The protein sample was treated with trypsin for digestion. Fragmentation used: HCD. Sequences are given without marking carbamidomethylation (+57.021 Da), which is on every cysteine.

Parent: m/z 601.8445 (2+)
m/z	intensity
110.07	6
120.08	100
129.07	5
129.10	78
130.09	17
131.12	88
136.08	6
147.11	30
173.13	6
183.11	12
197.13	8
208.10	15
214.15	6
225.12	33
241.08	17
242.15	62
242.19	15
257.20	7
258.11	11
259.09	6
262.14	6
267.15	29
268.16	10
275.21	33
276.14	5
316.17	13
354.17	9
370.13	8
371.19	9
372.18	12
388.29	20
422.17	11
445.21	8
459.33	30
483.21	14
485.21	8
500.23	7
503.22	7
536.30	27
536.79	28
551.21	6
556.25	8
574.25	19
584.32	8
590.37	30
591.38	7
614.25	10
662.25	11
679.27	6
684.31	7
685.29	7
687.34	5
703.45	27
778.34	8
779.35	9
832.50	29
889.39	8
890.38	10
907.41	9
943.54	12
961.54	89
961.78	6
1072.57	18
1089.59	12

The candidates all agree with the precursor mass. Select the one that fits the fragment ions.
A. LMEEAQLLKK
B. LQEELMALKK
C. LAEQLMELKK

B fits best. Looking at matched b and y ions, we get 6 for A, 12 for B and 4 for C.

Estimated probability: 99%
Matched peaks:
129.10 y1-H2O
130.09 y1-NH3
147.11 y1
214.15 a2
225.12 b2-NH3
241.08 int EE-H2O
242.15 b2
242.19 int LK
257.20 y2-H2O
258.11 int QE
259.09 int EE
275.21 y2
316.17 int LMA
354.17 b3-NH3
371.19 b3
372.18 int EEL
388.29 y3
445.21 int ELMA
459.33 y4
483.21 b4-NH3
500.23 b4
503.22 int EELM
536.30 y9-H2O++
536.79 y9-NH3++
590.37 y5
703.45 y6
832.50 y7
961.54 y8
1072.57 y9-NH3
1089.59 y9